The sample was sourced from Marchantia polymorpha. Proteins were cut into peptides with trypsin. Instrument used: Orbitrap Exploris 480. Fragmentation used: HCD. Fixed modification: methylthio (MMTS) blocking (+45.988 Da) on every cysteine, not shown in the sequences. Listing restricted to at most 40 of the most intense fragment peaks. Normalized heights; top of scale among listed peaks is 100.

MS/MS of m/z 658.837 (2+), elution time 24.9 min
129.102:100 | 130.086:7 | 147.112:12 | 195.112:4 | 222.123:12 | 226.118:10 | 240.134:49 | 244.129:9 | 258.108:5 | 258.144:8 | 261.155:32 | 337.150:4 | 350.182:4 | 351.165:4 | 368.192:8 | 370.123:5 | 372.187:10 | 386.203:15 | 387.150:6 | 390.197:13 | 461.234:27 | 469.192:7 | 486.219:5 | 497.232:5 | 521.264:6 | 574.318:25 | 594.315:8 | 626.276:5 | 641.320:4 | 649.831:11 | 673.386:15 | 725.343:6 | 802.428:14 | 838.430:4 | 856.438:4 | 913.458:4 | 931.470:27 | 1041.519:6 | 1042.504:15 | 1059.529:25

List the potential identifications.
EKQEEVLAENK - 99%

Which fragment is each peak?
y1-H2O 129.102, b2-H2O 240.134, y2 261.155, y4 461.234, y8 931.470, y9 1059.529, y5 574.318, y9-NH3 1042.504, y6 673.386, b3 386.203, y7 802.428, y3 390.197, y1 147.112, precursor-H2O 2+ 649.831, y3-H2O 372.187, y2-NH3 244.129, y10 2+ 594.315, b3-H2O 368.192, b2 258.144, y1-NH3 130.086, y9-H2O 1041.519, int QEE 387.150, b6-H2O 725.343, y9-H2O 2+ 521.264, int QEEV 486.219, b4-H2O 497.232, int QE 258.108, b5-H2O 626.276, b7 856.438, y8-H2O 913.458, b7-H2O 838.430

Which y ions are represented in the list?
y1, y2, y3, y4, y5, y6, y7, y8, y9 and y10.

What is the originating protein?
KRR-R motif-containing protein 1 (AXG93_4689s1300, A0A176WM02), residues 309 to 319.